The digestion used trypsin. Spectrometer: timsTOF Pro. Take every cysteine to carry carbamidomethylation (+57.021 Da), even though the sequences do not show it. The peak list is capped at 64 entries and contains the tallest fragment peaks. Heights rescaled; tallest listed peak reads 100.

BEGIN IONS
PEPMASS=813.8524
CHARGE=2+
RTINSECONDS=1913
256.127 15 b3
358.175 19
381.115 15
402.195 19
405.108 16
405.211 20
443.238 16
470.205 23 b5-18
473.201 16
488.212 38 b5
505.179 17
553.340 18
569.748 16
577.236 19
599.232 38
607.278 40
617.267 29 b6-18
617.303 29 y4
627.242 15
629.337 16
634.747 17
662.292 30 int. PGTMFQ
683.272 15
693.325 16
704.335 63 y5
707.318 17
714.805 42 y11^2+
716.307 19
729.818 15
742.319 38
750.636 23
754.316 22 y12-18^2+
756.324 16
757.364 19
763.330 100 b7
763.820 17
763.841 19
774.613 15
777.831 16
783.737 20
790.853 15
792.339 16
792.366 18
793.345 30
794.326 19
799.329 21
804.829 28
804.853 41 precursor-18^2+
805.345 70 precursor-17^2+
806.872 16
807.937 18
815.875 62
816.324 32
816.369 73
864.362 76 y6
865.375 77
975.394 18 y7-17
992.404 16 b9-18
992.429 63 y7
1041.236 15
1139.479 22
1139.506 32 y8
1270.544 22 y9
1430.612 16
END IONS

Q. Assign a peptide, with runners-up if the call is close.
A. TPGTMFQCSWQQR
Match probability: 0.99

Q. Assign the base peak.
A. Peak m/z 763.330 -> b7: the first 7 residues (TPGTMFQ), charge 1+.

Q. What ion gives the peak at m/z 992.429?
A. The signal at m/z 992.429 corresponds to y7, namely the last 7 residues (QCSWQQR), charge 1+.